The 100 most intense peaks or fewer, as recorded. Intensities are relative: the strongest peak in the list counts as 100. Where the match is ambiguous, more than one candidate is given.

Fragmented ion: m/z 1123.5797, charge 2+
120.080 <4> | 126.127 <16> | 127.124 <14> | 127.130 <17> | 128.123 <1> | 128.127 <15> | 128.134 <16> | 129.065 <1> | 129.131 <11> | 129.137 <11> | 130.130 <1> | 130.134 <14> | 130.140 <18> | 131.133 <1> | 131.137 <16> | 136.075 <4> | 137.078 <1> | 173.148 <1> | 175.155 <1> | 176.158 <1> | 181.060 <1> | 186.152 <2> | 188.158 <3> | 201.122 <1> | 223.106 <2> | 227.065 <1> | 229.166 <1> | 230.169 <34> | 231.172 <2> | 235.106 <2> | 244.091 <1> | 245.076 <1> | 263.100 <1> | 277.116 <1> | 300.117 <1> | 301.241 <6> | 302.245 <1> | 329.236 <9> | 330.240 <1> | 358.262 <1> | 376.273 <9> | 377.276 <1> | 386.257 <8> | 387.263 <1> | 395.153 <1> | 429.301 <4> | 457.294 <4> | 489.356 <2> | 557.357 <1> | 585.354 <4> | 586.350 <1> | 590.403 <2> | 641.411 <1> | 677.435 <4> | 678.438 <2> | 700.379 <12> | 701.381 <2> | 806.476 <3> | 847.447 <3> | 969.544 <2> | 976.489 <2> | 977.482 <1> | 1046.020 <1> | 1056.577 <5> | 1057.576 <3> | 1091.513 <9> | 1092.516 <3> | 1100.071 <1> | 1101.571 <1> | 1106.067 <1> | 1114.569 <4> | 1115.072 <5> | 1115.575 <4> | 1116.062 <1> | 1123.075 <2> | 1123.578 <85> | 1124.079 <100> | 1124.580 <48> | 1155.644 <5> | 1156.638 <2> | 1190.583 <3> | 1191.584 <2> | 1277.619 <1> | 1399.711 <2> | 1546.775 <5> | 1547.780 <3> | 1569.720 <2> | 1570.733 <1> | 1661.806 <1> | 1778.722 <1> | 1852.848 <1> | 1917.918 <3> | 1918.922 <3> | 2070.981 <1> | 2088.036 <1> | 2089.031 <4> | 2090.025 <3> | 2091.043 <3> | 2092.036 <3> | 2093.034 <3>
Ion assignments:
* 376.273 = y1
* 489.356 = y2
* 590.403 = y3
* 677.435 = y4
* 806.476 = y5
* 969.544 = y6
* 1056.577 = y7
* 1155.644 = y8
* 1399.711 = y10
* 1546.775 = y11
* 1661.806 = y12
* 1917.918 = y15
* 329.236 = b1
* 386.257 = b2
* 457.294 = b3
* 585.354 = b4
* 700.379 = b5
* 847.447 = b6
* 976.489 = b7
* 1091.513 = b8
* 1190.583 = b9
* 1277.619 = b10
* 1569.720 = b12
* 301.241 = a1
* 358.262 = a2
* 429.301 = a3
* 557.357 = a4
* 1114.569 = prec-H2O++
* 1123.578 = prec++
* 129.065 = int GA
* 227.065 = int ED-H2O
* 235.106 = int DF-CO
* 244.091 = int QD
* 245.076 = int ED
* 263.100 = int DF
* 277.116 = int FE
* 120.080 = Imm-F
* 136.075 = Imm-Y
* 230.169 = tag ion
* 126.127 = reporter
* 127.124 = reporter
* 127.130 = reporter
* 128.123 = reporter
* 128.127 = reporter
* 128.134 = reporter
* 129.131 = reporter
* 129.137 = reporter
* 130.130 = reporter
* 130.134 = reporter
* 130.140 = reporter
* 131.133 = reporter
* 131.137 = reporter
* 137.078 = Imm-Y 13C
* 231.172 = tag ion 13C
* 302.245 = a1 13C
* 330.240 = b1 13C
* 377.276 = y1 13C
* 387.263 = b2 13C
* 678.438 = y4 13C
* 701.381 = b5 13C
* 1057.576 = y7 13C
* 1092.516 = b8 13C
* 1115.072 = prec-H2O++ 13C
* 1115.575 = prec-H2O++ 13C2
* 1124.079 = prec++ 13C
* 1124.580 = prec++ 13C2
* 1156.638 = y8 13C
* 1191.584 = b9 13C
* 1547.780 = y11 13C
* 1570.733 = b12 13C
* 1918.922 = y15 13C
Sequence: (+229.16)-VGAQDFEDVSYESTLK(+229.16)
Reliability: 0.99
Monoisotopic mass: 2245.1520 Da
Intensity explained: 94%
From protein: Thimet oligopeptidase (Thop1, P24155)
Observed mass: 2245.145 Da
Stretches of unproven order: none

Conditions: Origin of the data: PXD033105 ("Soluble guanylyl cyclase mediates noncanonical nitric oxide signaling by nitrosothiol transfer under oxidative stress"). Species in the dataset: Mus musculus and Rattus norvegicus. Protease: trypsin. For these measurements the instrument was Q Exactive HF.